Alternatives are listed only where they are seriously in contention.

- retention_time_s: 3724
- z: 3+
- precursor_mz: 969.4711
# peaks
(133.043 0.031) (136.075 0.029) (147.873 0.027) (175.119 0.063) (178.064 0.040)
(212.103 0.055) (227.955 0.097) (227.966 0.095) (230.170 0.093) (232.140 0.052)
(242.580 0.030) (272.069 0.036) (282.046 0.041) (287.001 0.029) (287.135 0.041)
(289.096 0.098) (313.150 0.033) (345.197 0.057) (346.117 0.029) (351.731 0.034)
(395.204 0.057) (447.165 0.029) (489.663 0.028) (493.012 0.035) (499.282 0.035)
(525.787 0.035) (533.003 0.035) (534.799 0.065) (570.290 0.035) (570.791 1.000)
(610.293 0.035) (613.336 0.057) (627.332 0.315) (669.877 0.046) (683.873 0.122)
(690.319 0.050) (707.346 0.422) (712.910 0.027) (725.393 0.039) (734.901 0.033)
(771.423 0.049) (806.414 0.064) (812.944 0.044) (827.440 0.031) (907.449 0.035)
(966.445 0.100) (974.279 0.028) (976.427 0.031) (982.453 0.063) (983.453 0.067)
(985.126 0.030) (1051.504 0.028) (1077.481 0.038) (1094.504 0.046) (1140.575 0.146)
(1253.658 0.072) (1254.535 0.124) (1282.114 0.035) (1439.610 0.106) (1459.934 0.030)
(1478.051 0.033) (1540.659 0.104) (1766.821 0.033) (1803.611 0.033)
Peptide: [+229.1629]-DK[+229.1629]YC[+57.0215]DLITGQC[+57.0215]QC[+57.0215]VPNTYGR
Match probability: 0.99
Modified residues: a TMT 6/10/11-plex tag on the N-terminus, a TMT 6/10/11-plex tag on K2, carbamidomethylation on C4, carbamidomethylation on C11 and carbamidomethylation on C13
Chemical formula: C117[13C]8H198N32[15N]2O39S3
Calculated mass: 2905.3927 Da
Precursor mass error: -0.4 ppm
From protein: Laminin subunit beta-1 (LanB1, P11046)
Ion assignments:
  133.04 imm. C(cam)
  136.08 imm. Y
  175.12 y(1)
  212.10 int PN
  230.17 tag ion
  232.14 y(2)
  287.14 int TGQ
  289.10 int QC[+57.0215]
  313.15 int PNT
  345.20 b(1)
  346.12 int GQC[+57.0215]
  351.73 b(2)^2+
  395.20 y(3)
  447.17 int TGQC[+57.0215]
  570.79 b(5)^2+
  610.29 y(5)
  627.33 b(6)^2+
  683.87 b(7)^2+
  690.32 y(6)-17
  707.35 y(6)
  725.39 b(8)-18^2+
  806.41 y(7)
  966.45 y(8)
  1077.48 y(9)-17
  1094.50 y(9)
  1140.58 b(5)
  1253.66 b(6)
  1254.54 y(10)
  1439.61 y(12)
  1540.66 y(13)
  1766.82 y(15)

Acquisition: Source organism: Drosophila melanogaster. Experimental condition: material: embryos; time: 18-24 h after egg laying; extract: anti-HA immunoprecipitation; mixed conditions: BRWD3-HA IP and Oregon-R control IP, 3 replicates each. The proteins were cleaved with trypsin. MS2 spectra: HCD, acquired on Orbitrap Fusion.